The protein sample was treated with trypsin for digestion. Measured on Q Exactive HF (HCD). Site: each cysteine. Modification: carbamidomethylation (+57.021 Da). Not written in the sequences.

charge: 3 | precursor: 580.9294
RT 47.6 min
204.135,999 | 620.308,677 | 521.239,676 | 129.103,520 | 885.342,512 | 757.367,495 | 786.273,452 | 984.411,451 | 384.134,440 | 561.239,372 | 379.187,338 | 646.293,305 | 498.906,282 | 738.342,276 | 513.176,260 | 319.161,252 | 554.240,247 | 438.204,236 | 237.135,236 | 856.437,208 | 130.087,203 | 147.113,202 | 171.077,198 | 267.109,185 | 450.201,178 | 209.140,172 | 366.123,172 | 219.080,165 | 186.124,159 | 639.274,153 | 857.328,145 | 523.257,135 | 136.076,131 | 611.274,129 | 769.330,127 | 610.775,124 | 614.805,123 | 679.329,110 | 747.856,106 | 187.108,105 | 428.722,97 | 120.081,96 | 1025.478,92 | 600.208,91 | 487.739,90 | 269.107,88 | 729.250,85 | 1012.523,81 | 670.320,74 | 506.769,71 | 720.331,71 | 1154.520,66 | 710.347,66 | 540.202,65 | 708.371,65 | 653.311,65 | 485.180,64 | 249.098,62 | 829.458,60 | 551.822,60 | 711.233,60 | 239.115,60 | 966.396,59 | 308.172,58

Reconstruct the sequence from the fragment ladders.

The precursor ion (m/z 580.9294, charge 3+) has a neutral mass of 1739.766 Da.

The y ladder begins at 19.018 (water plus a proton) and is read from the C-terminus:
y1 147.113: +128.095 = K
y2 204.135: +57.022 = G
y3 319.161: +115.026 = D
y4 450.201: +131.040 = M
y5 521.239: +71.038 = A
y6 620.308: +99.069 = V
y7 757.367: +137.059 = H
y8 856.437: +99.070 = V
y? 1012.523: +156.086 = possibly R, or G + V (order not shown)
What is left from the last y ion to MH+: 728.25 = unidentified residues

b ladder from the N-terminus, baseline proton = 1.007:
b? 384.134: +383.127 = unidentified residues
b? 513.176: +129.042 = E
b? 600.208: +87.032 = S
b? 729.250: +129.042 = E
b? 786.273: +57.023 = G
b? 885.342: +99.069 = V
b? 984.411: +99.069 = V

From these steps alone: [383.127 Da]ESEGVVHVAMDGK.

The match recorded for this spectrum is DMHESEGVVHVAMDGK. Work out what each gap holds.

DMH accounts for the 383.127 gap (calc. 383.126).
Calculated mass 1739.761 Da; observed 1739.766 Da.

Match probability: 99%
Marked peaks:
| m/z | ion |
|---|---|
| 129.10 | y1-H2O |
| 130.09 | y1-NH3 |
| 147.11 | y1 |
| 186.12 | y2-H2O |
| 187.11 | y2-NH3 |
| 204.14 | y2 |
| 209.14 | internal VH-CO |
| 219.08 | a2 |
| 237.14 | internal VH |
| 239.12 | internal HE-CO |
| 249.10 | internal HE-H2O |
| 267.11 | internal HE |
| 269.11 | internal MH |
| 308.17 | internal HVA |
| 319.16 | y3 |
| 366.12 | b3-H2O |
| 379.19 | y7 2+ |
| 384.13 | b3 |
| 428.72 | y8 2+ |
| 450.20 | y4 |
| 485.18 | a4 |
| 498.91 | y14 3+ |
| 506.77 | y10 2+ |
| 513.18 | b4 |
| 521.24 | y5 |
| 561.24 | b10 2+ |
| 600.21 | b5 |
| 610.78 | b11 2+ |
| 611.27 | b11 2+ isotope |
| 614.81 | y12 2+ |
| 620.31 | y6 |
| 646.29 | b12 2+ |
| 670.32 | y13-H2O 2+ |
| 679.33 | y13 2+ |
| 729.25 | b6 |
| 747.86 | y14 2+ |
| 757.37 | y7 |
| 769.33 | b14 2+ |
| 786.27 | b7 |
| 856.44 | y8 |
| 885.34 | b8 |
| 966.40 | b9-H2O |
| 984.41 | b9 |
| 1012.52 | y10 |